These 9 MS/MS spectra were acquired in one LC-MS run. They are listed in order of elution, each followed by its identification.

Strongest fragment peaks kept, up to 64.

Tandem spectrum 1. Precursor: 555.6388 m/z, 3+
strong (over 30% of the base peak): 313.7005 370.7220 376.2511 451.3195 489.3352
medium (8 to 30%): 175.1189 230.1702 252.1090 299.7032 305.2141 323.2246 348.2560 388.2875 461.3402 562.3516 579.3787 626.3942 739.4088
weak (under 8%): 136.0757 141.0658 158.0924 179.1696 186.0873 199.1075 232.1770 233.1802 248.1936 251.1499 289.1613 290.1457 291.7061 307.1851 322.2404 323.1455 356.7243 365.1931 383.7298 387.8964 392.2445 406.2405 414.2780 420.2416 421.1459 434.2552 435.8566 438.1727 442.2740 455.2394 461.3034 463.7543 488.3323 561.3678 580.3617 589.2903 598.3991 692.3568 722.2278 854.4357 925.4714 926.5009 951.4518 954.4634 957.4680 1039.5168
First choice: [+304.2071]-ALHNADC[+57.0215]QK[+304.2071]
Match confidence: 99%
Bonds covered: 8 of 8
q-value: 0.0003
Protein match: Pleiotrophin (Ptn, P63090)
Taxon: Rattus norvegicus
Peaks accounted for: 489.3352 -> b2 | 376.2511 -> b1 | 451.3195 -> y1 | 313.7005 -> b3 2+ | 370.7220 -> b4 2+ | 305.2141 -> cleaved tag | 739.4088 -> y3 | 562.3516 -> y2-NH3 | 626.3942 -> b3 | 461.3402 -> a2 | 348.2560 -> a1 | 579.3787 -> y2 | 252.1090 -> internal HN | 158.0924 -> internal NA-CO | 463.7543 -> b6 2+ | 406.2405 -> b5 2+ | 186.0873 -> internal NA | 854.4357 -> y4 | 438.1727 -> internal HNAD | 455.2394 -> b6-NH3 2+ | 598.3991 -> a3 | 251.1499 -> internal LH | 925.4714 -> y5 | 365.1931 -> internal LHN | 561.3678 -> y2-H2O | 1039.5168 -> y6 | 323.1455 -> internal HNA | 926.5009 -> b6

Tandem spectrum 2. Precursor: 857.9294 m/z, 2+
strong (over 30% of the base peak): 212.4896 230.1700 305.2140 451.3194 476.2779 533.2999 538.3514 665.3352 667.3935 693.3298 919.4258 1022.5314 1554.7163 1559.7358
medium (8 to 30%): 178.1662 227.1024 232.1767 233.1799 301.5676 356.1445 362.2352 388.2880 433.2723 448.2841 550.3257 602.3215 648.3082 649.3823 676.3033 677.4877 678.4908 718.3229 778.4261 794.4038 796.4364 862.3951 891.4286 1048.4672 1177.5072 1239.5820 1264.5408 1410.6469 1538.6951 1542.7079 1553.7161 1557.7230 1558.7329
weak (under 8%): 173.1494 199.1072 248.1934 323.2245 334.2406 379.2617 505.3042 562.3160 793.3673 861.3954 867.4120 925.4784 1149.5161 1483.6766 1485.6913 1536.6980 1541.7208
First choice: [+304.2071]-GNGC[+57.0215]PEEESK[+304.2071]
Match confidence: 99%
Bonds covered: 9 of 9
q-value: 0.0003
Peaks accounted for: 665.3352 -> a4 | 693.3298 -> b4 | 1022.5314 -> y6 | 538.3514 -> y2 | 451.3194 -> y1 | 305.2140 -> cleaved tag | 476.2779 -> b2 | 667.3935 -> y3 | 533.2999 -> b3 | 919.4258 -> b6 | 796.4364 -> y4 | 362.2352 -> b1 | 1048.4672 -> b7 | 1177.5072 -> b8 | 356.1445 -> internal PEE | 227.1024 -> internal PE | 778.4261 -> y4-H2O | 676.3033 -> b4-NH3 | 649.3823 -> y3-H2O | 448.2841 -> a2 | 891.4286 -> a6 | 1239.5820 -> y8 | 1264.5408 -> b9 | 505.3042 -> a3 | 334.2406 -> a1 | 1149.5161 -> a8 | 199.1072 -> internal PE-CO | 925.4784 -> y5

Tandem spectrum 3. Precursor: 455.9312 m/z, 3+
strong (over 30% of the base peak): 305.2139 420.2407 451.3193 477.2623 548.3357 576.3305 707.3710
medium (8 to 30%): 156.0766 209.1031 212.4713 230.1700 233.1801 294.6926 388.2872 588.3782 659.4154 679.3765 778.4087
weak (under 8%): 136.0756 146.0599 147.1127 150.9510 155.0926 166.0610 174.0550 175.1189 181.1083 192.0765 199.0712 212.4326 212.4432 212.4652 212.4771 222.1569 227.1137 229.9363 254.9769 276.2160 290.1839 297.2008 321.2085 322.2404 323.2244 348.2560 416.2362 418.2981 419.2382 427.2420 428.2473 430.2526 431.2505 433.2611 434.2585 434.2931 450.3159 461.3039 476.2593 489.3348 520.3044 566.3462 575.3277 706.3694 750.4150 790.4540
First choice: [+304.2071]-DGVMAHK[+304.2071]
Match confidence: 99%
Bonds covered: 6 of 6
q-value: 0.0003
Protein match: ubiquitinyl hydrolase 1 (Usp9x, A0A0G2K2C7)
Taxon: Rattus norvegicus
Peaks accounted for: 451.3193 -> y1 | 576.3305 -> b3 | 477.2623 -> b2 | 707.3710 -> b4 | 548.3357 -> a3 | 420.2407 -> b1 | 305.2139 -> cleaved tag | 588.3782 -> y2 | 294.6926 -> y2 2+ | 778.4087 -> b5 | 209.1031 -> internal AH | 659.4154 -> y3 | 679.3765 -> a4 | 181.1083 -> internal AH-CO | 750.4150 -> a5 | 790.4540 -> y4 | 434.2931 -> y1-NH3

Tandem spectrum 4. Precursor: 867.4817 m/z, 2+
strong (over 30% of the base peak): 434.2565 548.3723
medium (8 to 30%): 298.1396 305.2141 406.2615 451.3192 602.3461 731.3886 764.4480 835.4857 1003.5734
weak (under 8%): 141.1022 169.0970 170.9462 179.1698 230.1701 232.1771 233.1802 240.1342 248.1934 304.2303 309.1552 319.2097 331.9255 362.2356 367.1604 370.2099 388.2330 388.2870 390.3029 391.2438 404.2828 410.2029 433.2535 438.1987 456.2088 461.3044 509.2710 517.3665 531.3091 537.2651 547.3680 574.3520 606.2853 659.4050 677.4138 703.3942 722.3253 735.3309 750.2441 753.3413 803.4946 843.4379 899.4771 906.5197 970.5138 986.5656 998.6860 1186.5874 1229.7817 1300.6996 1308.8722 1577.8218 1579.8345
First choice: [+304.2071]-EPAEPAASEPK[+304.2071]
Match confidence: 99%
Bonds covered: 10 of 10
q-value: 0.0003
Peaks accounted for: 548.3723 -> y2 | 434.2565 -> b1 | 406.2615 -> a1 | 731.3886 -> b4 | 305.2141 -> cleaved tag | 1003.5734 -> y7 | 602.3461 -> b3 | 451.3192 -> y1 | 764.4480 -> y4 | 298.1396 -> internal PAE | 835.4857 -> y5 | 659.4050 -> y3-H2O | 703.3942 -> a4 | 169.0970 -> internal PA | 240.1342 -> internal PAA | 899.4771 -> b6 | 1186.5874 -> b9 | 906.5197 -> y6 | 574.3520 -> a3 | 1300.6996 -> y10 | 677.4138 -> y3 | 141.1022 -> internal PA-CO | 456.2088 -> internal PAASE | 970.5138 -> b7 | 531.3091 -> b2 | 537.2651 -> internal PAEPAA

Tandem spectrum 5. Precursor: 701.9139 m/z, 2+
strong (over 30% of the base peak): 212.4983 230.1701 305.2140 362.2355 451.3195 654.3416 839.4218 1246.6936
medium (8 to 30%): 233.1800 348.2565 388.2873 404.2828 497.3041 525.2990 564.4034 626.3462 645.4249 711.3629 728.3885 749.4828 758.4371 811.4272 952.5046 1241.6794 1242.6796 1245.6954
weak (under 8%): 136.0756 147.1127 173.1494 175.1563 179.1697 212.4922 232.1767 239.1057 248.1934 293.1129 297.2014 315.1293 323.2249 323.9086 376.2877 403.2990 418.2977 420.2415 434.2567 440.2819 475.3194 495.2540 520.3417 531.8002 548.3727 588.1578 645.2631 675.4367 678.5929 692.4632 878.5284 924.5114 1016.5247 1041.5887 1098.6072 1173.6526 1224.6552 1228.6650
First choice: [+304.2071]-GYEGQLK[+304.2071]
Match confidence: 99%
Bonds covered: 6 of 6
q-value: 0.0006
Protein match: EMILIN-2 (Emilin2, F1LXD8)
Taxon: Rattus norvegicus
Peaks accounted for: 451.3195 -> y1 | 839.4218 -> b5 | 305.2140 -> cleaved tag | 362.2355 -> b1 | 654.3416 -> b3 | 564.4034 -> y2 | 749.4828 -> y4 | 525.2990 -> b2 | 952.5046 -> b6 | 711.3629 -> b4 | 811.4272 -> a5 | 497.3041 -> a2 | 626.3462 -> a3 | 136.0756 -> Imm-Y | 315.1293 -> internal EGQ | 1041.5887 -> y6 | 878.5284 -> y5 | 293.1129 -> internal YE | 675.4367 -> y3-NH3 | 692.4632 -> y3 | 924.5114 -> a6

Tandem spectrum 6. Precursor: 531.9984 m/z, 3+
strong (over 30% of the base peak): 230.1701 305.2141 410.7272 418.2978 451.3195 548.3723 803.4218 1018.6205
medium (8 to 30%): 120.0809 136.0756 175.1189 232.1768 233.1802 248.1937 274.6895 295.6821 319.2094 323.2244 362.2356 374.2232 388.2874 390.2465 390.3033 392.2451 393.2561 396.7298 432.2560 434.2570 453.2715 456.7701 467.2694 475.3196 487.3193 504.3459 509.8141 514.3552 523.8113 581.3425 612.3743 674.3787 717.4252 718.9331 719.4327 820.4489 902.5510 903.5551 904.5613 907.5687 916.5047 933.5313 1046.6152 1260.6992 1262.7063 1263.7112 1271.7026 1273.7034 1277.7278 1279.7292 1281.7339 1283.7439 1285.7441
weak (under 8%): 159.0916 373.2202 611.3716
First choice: [+304.2071]-ERTELLPK[+304.2071]
Match confidence: 99%
Bonds covered: 6 of 7
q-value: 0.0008
Protein match: 3'-5' RNA helicase YTHDC2 (Ythdc2, A0A8I5ZKH1)
Taxon: Rattus norvegicus
Peaks accounted for: 548.3723 -> y2 | 451.3195 -> y1 | 1018.6205 -> a6 | 305.2141 -> cleaved tag | 410.7272 -> b4 2+ | 803.4218 -> b4-NH3 | 820.4489 -> b4 | 1046.6152 -> b6 | 933.5313 -> b5 | 916.5047 -> b5-NH3 | 434.2570 -> b1 | 274.6895 -> y2 2+ | 674.3787 -> b3-NH3 | 523.8113 -> b6 2+ | 467.2694 -> b5 2+ | 453.2715 -> internal ELLP | 295.6821 -> b2 2+

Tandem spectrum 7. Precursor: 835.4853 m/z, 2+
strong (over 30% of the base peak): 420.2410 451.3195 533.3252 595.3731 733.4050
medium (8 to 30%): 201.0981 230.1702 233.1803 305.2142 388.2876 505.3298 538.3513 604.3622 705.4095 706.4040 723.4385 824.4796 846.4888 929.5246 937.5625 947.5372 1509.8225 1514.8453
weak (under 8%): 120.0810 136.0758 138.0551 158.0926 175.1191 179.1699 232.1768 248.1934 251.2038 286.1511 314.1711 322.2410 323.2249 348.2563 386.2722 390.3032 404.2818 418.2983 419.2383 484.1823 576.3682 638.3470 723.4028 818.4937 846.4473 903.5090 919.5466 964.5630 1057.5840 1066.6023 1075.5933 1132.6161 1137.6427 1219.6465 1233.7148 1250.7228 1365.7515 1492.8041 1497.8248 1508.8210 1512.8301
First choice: [+304.2071]-DIAELTQGSK[+304.2071]
Match confidence: 99%
Bonds covered: 9 of 9
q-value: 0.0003
Protein match: Histone-lysine N-methyltransferase (Kmt2a, F1M0L3)
Taxon: Rattus norvegicus
Peaks accounted for: 420.2410 -> b1 | 733.4050 -> b4 | 451.3195 -> y1 | 595.3731 -> y3 | 533.3252 -> b2 | 604.3622 -> b3 | 846.4888 -> b5 | 305.2142 -> cleaved tag | 824.4796 -> y5 | 705.4095 -> a4 | 538.3513 -> y2 | 706.4040 -> y4-NH3 | 929.5246 -> b6-H2O | 505.3298 -> a2 | 937.5625 -> y6 | 723.4385 -> y4 | 947.5372 -> b6 | 818.4937 -> a5 | 1075.5933 -> b7 | 1066.6023 -> y7 | 1132.6161 -> b8 | 1137.6427 -> y8 | 576.3682 -> a3 | 1057.5840 -> b7-H2O | 919.5466 -> y6-H2O | 1250.7228 -> y9 | 1219.6465 -> b9 | 314.1711 -> internal IAE

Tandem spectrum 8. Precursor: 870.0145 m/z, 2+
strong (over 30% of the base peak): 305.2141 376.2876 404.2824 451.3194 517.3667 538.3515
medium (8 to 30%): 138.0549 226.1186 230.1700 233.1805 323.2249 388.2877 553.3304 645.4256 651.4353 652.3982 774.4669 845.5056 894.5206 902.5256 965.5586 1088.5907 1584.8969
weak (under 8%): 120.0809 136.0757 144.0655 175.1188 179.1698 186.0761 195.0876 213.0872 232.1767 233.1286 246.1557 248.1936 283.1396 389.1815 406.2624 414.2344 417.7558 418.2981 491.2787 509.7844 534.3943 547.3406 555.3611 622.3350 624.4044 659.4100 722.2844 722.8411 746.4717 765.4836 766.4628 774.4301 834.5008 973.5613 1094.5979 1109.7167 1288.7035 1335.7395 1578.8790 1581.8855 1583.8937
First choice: [+304.2071]-VLQEAGADISK[+304.2071]
Match confidence: 99%
Bonds covered: 10 of 10
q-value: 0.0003
Protein match: N-acetyltaurine hydrolase (Pter, Q63530)
Taxon: Rattus norvegicus
Peaks accounted for: 404.2824 -> b1 | 305.2141 -> cleaved tag | 376.2876 -> a1 | 538.3515 -> y2 | 451.3194 -> y1 | 517.3667 -> b2 | 1088.5907 -> b8 | 651.4353 -> y3 | 774.4669 -> b4 | 645.4256 -> b3 | 894.5206 -> y6 | 965.5586 -> y7 | 845.5056 -> b5 | 902.5256 -> b6 | 746.4717 -> a4 | 1094.5979 -> y8 | 766.4628 -> y4 | 1335.7395 -> y10 | 973.5613 -> b7 | 1288.7035 -> b10

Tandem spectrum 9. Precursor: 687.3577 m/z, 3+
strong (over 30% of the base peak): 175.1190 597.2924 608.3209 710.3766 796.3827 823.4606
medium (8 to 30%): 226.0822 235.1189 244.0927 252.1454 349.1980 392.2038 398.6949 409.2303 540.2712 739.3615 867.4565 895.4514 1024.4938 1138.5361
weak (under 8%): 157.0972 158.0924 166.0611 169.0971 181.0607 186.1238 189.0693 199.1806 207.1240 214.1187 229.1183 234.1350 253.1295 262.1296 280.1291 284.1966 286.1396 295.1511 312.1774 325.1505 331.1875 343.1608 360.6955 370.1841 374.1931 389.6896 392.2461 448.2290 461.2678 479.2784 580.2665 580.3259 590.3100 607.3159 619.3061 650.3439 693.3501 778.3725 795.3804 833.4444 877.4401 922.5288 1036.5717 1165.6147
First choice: [+304.2071]-SSEMGVENVILGMPHR
Match confidence: 99%
Bonds covered: 15 of 15
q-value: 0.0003
Protein match: 2-oxoglutarate dehydrogenase-like, mitochondrial (Ogdhl, D3ZQD3)
Taxon: Rattus norvegicus
Peaks accounted for: 796.3827 -> b5 | 597.2924 -> y5 | 710.3766 -> y6 | 608.3209 -> b3 | 823.4606 -> y7 | 175.1190 -> y1 | 739.3615 -> b4 | 409.2303 -> y3 | 235.1189 -> internal PH | 895.4514 -> b6 | 392.2038 -> y3-NH3 | 226.0822 -> internal EN-H2O | 1024.4938 -> b7 | 244.0927 -> internal EN | 1138.5361 -> b8 | 867.4565 -> a6 | 540.2712 -> y4 | 778.3725 -> b5-H2O | 392.2461 -> b1 | 580.3259 -> a3 | 186.1238 -> internal NV-CO | 1036.5717 -> y9 | 479.2784 -> b2 | 343.1608 -> internal VEN | 922.5288 -> y8 | 295.1511 -> y2-NH3 | 157.0972 -> internal GV | 207.1240 -> internal PH-CO | 590.3100 -> b3-H2O | 158.0924 -> y1-NH3 | 229.1183 -> internal VE | 214.1187 -> internal NV | 580.2665 -> y5-NH3 | 284.1966 -> internal ILG | 325.1505 -> internal VEN-H2O | 461.2678 -> b2-H2O | 693.3501 -> y6-NH3 | 189.0693 -> internal MG | 312.1774 -> y2 | 1165.6147 -> y10 | 877.4401 -> b6-H2O | 286.1396 -> internal GVE

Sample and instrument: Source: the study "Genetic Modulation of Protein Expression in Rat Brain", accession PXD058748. The sample under study is from Rattus norvegicus. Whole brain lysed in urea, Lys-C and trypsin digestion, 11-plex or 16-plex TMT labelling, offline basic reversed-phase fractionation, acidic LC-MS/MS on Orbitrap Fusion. The sample: material: whole brain. Proteolysis was carried out with trypsin. Fragment spectra were generated by HCD and measured on Orbitrap Fusion.